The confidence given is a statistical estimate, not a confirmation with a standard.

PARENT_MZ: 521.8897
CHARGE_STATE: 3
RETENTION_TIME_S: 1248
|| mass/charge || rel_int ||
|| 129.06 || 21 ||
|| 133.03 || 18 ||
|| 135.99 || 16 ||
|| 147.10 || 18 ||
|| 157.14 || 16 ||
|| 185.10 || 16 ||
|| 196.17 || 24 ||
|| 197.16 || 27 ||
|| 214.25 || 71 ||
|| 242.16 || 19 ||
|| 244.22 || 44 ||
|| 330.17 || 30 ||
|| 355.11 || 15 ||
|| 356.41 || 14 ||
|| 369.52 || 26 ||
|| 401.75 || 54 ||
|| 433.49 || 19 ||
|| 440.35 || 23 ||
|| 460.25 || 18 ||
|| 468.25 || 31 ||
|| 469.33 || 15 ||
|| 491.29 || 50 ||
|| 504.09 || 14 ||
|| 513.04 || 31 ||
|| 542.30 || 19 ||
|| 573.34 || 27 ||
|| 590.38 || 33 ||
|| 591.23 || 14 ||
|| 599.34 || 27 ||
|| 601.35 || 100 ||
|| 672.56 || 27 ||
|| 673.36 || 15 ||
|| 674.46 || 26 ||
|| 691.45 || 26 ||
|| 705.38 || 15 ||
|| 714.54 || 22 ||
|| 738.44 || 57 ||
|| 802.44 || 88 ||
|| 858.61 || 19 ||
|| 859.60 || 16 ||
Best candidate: C(+57.02)HGIMNC(+57.02)TVSC(+57.02)PK
Match probability: 0.99
Modifications: carbamidomethylation on C1, carbamidomethylation on C7 and carbamidomethylation on C11
Elemental formula: C61H102N20O20S4
Mass error: +0.7 ppm
Explained intensity: 26%
Bonds covered: 8 of 12
Species: Toxoplasma gondii
Precursor neutral mass: 1562.647 Da
Labelled peaks:
491.29 → y4
244.22 → y2
590.38 → y5
468.25 → b4
599.34 → b5
573.34 → y5-NH3
691.45 → y6
133.03 → a1
147.10 → y1
355.11 → b3
591.23 → y5 isotope

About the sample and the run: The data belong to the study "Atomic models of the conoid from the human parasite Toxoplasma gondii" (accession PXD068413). Organism of origin: Toxoplasma gondii. The protein sample was treated with trypsin for digestion. Acquired on Orbitrap Eclipse. The fragment scans are low resolution (about ±0.5 m/z).